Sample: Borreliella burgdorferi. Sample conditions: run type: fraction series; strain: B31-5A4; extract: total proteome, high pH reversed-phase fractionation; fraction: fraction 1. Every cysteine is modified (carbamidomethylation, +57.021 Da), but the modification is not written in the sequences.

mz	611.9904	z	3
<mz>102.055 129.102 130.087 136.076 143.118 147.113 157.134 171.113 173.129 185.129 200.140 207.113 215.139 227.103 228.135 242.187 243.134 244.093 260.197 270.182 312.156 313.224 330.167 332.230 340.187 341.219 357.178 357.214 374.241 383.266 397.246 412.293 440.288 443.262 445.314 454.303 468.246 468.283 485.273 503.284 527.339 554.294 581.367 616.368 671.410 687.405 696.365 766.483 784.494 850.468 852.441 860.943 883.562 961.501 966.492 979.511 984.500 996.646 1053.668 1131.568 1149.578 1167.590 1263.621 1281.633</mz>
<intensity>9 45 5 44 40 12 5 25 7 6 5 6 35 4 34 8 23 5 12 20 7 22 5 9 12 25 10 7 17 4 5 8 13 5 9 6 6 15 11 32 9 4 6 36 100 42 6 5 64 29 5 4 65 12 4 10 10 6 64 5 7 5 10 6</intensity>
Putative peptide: (+42.01)-GKENLIFCLTLENLK (90%)
Formula: C82H136N20O25S; Intensity explained: 24%; Neutral mass: 1832.949 Da; Stretches of unproven order: G1-K2, N4-T10
Peak labels:
147.113,y1
260.197,y2
374.241,y3
503.284,y4
616.368,y5
228.135,b2
357.178,b3
129.102,y1-H2O
130.087,y1-NH3
242.187,y2-H2O
357.214,y3-NH3
485.273,y4-H2O
200.140,a2
341.219,NLI internal
102.055,imm(E)